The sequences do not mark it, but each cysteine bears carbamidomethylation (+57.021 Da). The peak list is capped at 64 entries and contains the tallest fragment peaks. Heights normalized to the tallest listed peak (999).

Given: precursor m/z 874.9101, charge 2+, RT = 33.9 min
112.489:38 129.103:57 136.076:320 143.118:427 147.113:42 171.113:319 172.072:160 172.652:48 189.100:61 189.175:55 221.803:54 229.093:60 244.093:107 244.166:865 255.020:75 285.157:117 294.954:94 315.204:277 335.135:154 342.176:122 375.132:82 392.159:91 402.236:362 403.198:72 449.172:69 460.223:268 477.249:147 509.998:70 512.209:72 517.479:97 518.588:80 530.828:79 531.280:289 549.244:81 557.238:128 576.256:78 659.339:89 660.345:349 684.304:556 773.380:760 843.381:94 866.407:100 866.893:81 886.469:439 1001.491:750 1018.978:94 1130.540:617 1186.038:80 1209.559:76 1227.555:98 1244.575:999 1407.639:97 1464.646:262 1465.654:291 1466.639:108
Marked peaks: 147.113 y1, 244.166 y2, 315.204 y3, 402.236 y4, 531.280 y5, 659.339 y6, 773.380 y7, 886.469 y8, 1001.491 y9, 1130.540 y10, 1244.575 y11, 1407.639 y12, 171.113 b2, 285.157 b3, 342.176 b4, 129.103 y1-H2O, 1227.555 y11-NH3, 143.118 a2, 866.407 precursor-NH3++, 172.072 internal NG, 244.093 internal NE, 335.135 internal NGY, 136.076 Y immonium
Proposed sequence: GINGYNEDINQESAPK
Reliability: high, 99%
Lower-ranked matches: none close
Formula: C73H113N21O29; Monoisotopic mass: 1747.8013 Da; Mass error: +2.5 ppm; Explained intensity: 66%; Bond coverage: 14 of 15

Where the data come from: In terms of species, the sample is from Homo sapiens. Tandem mass spectra were obtained by HCD.